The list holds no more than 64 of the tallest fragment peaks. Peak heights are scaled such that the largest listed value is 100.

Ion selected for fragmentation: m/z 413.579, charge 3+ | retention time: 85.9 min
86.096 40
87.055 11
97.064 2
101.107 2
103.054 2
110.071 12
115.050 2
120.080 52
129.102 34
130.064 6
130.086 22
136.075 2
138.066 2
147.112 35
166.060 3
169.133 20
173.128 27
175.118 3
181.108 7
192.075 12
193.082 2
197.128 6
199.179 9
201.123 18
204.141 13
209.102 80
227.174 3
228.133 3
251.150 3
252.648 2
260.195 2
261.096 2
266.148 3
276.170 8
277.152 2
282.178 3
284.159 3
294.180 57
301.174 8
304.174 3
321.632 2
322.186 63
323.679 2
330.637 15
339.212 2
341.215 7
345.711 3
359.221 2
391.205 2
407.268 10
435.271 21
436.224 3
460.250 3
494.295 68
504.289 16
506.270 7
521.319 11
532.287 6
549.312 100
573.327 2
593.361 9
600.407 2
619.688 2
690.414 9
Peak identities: 86.096: immonium L/I, 87.055: immonium N, 101.107: immonium K, 110.071: immonium H, 120.080: immonium F, 129.102: y1-H2O, 130.086: y1-NH3, 147.112: y1, 169.133: int PV-CO, 173.128: int SL-CO, 181.108: a2, 197.128: int PV, 199.179: int LI-CO, 201.123: int SL, 209.102: b2, 227.174: int LI, 228.133: int IN, 251.150: int HL, 266.148: int PVS-H2O, 276.170: y2-H2O, 277.152: y2-NH3, 284.159: int PVS, 294.180: y2, 304.174: b3-H2O, 322.186: b3, 341.215: int LIN, 345.711: y6++, 435.271: b4, 494.295: y4, 521.319: a5, 532.287: b5-NH3, 549.312: b5, 593.361: y5, 690.414: y6
Sequence: AHLINPVSLFK
Estimated probability: 99%
Mods: none; Formula: C59H95N15O14; Theoretical neutral mass: 1237.7183 Da; Bonds covered: 8 of 10; Protein: Major facilitator superfamily domain-containing protein 10 (MEDL_15853, A0A8S3R271); Organism: Mytilus edulis; Neutral mass: 1237.715 Da; Order not shown by the fragments: A1-H2, S8-L9

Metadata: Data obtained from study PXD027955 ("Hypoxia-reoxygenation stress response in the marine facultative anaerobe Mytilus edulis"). This sample is of Mytilus edulis origin. Sample details: material: digestive gland mitochondria; extract: phosphoprotein enrichment; treatment: normoxic control. Enzymatic digestion was performed using trypsin. Which instrument? Q Exactive.